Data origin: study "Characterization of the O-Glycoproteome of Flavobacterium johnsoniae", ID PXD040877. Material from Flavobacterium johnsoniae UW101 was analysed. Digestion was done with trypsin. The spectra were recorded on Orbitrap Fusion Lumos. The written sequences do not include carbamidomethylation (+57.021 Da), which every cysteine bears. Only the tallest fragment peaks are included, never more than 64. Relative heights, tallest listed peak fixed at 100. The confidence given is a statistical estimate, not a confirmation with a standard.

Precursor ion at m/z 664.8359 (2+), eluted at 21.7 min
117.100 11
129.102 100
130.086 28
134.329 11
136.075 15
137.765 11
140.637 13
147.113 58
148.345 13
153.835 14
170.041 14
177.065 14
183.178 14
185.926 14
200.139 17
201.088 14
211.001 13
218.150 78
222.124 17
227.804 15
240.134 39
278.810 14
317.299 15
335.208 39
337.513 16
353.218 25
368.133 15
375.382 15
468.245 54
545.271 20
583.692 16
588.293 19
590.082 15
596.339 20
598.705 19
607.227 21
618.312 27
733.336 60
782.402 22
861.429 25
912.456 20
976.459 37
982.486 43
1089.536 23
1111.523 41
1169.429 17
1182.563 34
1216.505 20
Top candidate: (-17.03)-QKLDKDAEAEAK
Probability correct: 0.99
Mods: cyclisation to pyroglutamate on the N-terminus; Molecular formula: C56H93N15O22; Precursor mass error: -3.5 ppm; Bond coverage: 9 of 11; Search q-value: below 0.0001; Source protein: Protein translocase subunit SecA (secA, A5F9W6); Location: 462-473; Protein's organism: Flavobacterium johnsoniae; Precursor neutral mass: 1327.657 Da; Residues the ladder does not order: Q1-K2, E8-A9
Interpreted peaks: 147.113 y1 | 218.150 y2 | 618.312 y6 | 733.336 y7 | 861.429 y8 | 976.459 y9 | 1089.536 y10 | 545.271 y10++ | 240.134 b2 | 353.218 b3 | 468.245 b4 | 596.339 b5 | 782.402 b7 | 982.486 b9 | 1111.523 b10 | 1182.563 b11 | 129.102 y1-H2O | 130.086 y1-NH3 | 200.139 y2-H2O | 222.124 b2-H2O | 335.208 b3-H2O | 201.088 internal AE